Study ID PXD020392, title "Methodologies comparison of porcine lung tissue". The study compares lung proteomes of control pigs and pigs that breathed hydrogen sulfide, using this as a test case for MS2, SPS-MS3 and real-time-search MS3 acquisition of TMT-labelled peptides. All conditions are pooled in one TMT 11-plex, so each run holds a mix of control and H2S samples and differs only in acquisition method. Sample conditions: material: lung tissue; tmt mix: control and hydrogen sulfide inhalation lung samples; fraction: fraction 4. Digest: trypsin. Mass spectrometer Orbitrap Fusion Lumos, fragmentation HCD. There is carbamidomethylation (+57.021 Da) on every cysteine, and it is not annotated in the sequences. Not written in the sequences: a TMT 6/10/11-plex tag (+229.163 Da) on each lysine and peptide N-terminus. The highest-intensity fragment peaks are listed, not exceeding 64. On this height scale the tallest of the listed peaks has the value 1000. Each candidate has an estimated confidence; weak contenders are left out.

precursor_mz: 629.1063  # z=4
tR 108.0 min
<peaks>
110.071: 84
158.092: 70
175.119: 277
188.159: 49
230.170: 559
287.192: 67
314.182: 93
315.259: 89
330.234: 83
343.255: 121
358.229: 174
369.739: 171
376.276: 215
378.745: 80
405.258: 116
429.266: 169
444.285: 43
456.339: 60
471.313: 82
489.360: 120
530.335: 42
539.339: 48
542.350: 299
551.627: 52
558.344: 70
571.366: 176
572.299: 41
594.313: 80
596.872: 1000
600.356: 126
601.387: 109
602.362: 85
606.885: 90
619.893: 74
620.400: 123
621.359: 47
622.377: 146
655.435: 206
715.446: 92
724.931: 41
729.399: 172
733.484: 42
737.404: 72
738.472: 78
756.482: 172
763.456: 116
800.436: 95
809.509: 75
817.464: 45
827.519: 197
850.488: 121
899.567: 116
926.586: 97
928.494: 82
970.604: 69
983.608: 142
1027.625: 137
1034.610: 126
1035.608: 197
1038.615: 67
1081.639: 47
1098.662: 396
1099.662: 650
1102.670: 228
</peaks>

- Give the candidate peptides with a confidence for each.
  QLEEAQHDKDQLMLK
Match confidence: high
Also possible: none close

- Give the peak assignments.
  110.071 (imm H), 230.170 (whole tag), 330.234 (a1+), 358.229 (b1+), 376.276 (y1+), 471.313 (b2+), 489.360 (y2+), 551.627 (b10+++), 594.313 (b11+++), 600.356 (b3+), 620.400 (y3+), 724.931 (y8++), 729.399 (b4+), 733.484 (y4+), 800.436 (b5+), 928.494 (b6+)
Probable co-eluting peptide: GAALITAVGVR, 2+, precursor 628.90. Ions: 175.119 (y1+), 429.266 (b3+), 542.350 (b4+), 602.362 (y6+), 655.435 (b5+), 715.446 (y7+), 756.482 (b6+), 827.519 (b7+), 899.567 (y9+), 926.586 (b8+), 970.604 (y10+), 983.608 (b9+)